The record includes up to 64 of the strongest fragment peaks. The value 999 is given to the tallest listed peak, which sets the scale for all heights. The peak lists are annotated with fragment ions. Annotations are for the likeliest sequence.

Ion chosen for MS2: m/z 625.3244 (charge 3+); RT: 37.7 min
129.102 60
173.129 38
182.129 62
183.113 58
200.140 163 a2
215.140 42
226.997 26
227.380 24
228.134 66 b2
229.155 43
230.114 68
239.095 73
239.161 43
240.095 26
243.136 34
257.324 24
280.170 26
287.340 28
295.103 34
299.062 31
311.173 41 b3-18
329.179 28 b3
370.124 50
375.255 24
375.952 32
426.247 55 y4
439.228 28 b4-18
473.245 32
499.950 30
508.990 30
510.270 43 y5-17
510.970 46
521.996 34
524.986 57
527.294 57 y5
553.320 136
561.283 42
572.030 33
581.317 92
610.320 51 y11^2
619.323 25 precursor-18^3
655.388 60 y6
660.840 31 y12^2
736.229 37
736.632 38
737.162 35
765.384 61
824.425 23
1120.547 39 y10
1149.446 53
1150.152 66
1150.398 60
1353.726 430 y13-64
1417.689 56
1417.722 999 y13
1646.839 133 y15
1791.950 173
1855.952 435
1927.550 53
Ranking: {"QVTQPTVGM[+15.9949]NFKTPRGP": 0.99}
Modified residues: oxidation on M9
Intensity explained: 48%
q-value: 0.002
From protein: Small ribosomal subunit protein eS17 (RPS17, P08708)
Residues: 118-134
Species: Homo sapiens
Neutral mass: 1872.951 Da
Residues the ladder does not order: Q1-V2, G8-F11, P14-P17

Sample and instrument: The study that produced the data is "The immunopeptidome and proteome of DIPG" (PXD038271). The sample was sourced from Homo sapiens. Recorded for this sample: strain: SU-DIPG38; material: cultured cells; health: diffuse intrinsic pontine glioma; medium: tumor stem medium; extract: HLA-A2 peptide pull-down (BB7.2); method: Q Exactive Plus, nanoLC-MS/MS DDA. These peptides were analyzed without prior protease digestion.